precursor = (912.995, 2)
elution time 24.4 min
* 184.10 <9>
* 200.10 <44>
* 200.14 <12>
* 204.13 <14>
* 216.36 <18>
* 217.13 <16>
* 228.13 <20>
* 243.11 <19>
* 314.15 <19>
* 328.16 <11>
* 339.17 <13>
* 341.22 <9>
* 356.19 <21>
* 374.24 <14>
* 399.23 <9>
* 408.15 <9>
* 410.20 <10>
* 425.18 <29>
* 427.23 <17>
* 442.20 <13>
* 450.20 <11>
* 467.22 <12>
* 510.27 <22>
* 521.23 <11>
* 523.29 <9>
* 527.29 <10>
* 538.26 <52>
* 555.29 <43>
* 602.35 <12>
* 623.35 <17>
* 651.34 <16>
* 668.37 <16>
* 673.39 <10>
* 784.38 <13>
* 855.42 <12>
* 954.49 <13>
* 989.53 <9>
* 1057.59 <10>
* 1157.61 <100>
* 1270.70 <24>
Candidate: GAAQNIIPASTGAAK[Succinyl]AVGK
Estimated probability: 0.99
Could also be: none close
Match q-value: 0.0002
Precursor neutral mass: 1823.975 Da
Order not fixed by the main ion series: G1-A3, P8-A9, S10-A13, A16-V17, G18-K19
Peak annotations:
204.13 y2
374.24 y4
602.35 y5
673.39 y6
989.53 y10
1157.61 y12
1270.70 y13
200.10 b3
328.16 b4
442.20 b5
555.29 b6
668.37 b7
425.18 b5-17
538.26 b6-17
651.34 b7-17
527.29 a6
200.14 internal NI-28
228.13 internal NI
243.11 internal QN
314.15 internal AQN
341.22 internal NII
356.19 internal QNI
427.23 internal AQNI

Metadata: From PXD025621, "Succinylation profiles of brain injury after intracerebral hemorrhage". The sample originates from Mus musculus. Recorded for this sample: strain: C57BL/6; material: brain tissue; treatment: sham (saline injection); time: 3 days after surgery; extract: succinyllysine-enriched peptides. Proteolysis: trypsin. The spectra come from Q Exactive HF, and fragmentation was by HCD.